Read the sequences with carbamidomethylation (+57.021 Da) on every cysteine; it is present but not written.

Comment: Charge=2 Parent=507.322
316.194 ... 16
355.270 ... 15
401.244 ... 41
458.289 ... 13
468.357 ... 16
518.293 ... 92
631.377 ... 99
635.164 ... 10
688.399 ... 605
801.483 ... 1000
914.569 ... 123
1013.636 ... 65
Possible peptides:
#1 VLLGLK[hydroxyisobutyryl]ER (85%)
PTMs: hydroxyisobutyrylation on K6 | Theoretical neutral mass: 1012.6281 Da | Explained intensity: 97% | Bond coverage: 5 of 7 | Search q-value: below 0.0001 | Protein match: Aspartyl/asparaginyl beta-hydroxylase (Asph, Q8BSY0) | Species: Mus musculus | Neutral mass: 1012.629 Da
Fragment matches:
316.194 ... 16 = y4++
355.270 ... 15 = ?
401.244 ... 41 = y6++
458.289 ... 13 = ?
468.357 ... 16 = ?
518.293 ... 92 = y3
631.377 ... 99 = y4
635.164 ... 10 = ?
688.399 ... 605 = y5
801.483 ... 1000 = y6
914.569 ... 123 = y7
1013.636 ... 65 = parent

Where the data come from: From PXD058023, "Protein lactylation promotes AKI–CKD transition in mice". This sample is of Mus musculus origin. Experimental condition: material: kidney. The sample was digested using trypsin. Data were collected on timsTOF Pro. The software merged each recognised isotope cluster into one peak at charge 1.